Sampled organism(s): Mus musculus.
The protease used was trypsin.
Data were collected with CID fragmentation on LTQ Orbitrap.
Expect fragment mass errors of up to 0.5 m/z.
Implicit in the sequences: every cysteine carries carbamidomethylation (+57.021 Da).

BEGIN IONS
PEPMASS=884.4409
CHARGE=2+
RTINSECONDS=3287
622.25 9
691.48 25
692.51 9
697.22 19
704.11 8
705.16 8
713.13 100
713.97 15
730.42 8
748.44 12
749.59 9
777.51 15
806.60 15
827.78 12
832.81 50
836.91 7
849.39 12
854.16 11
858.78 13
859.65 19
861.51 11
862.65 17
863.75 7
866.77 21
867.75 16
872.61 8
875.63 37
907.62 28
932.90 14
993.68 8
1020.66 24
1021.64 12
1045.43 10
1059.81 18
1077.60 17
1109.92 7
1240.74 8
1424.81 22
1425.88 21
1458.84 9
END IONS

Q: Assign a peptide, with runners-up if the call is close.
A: LTEPSGYLTDGPINYK 0.99

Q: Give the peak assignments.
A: 691.48 = y(6); 692.51 = y(6) 13C; 704.11 = y(13)-H2O^2; 713.13 = y(13)^2; 730.42 = b(7)-H2O; 748.44 = b(7); 777.51 = y(14)^2; 806.60 = y(7); 861.51 = b(8); 875.63 = parent-H2O^2; 907.62 = y(8); 1020.66 = y(9); 1021.64 = y(9) 13C; 1077.60 = b(10); 1240.74 = y(11); 1424.81 = y(13); 1425.88 = y(13) 13C; 1458.84 = b(14)

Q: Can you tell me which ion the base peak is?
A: That's y(13)^2 at m/z 713.13, in other words the last 13 residues (PSGYLTDGPINYK), charge 2+.

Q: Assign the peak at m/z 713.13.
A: m/z 713.13 = y(13)^2; the last 13 residues (PSGYLTDGPINYK), charge 2+.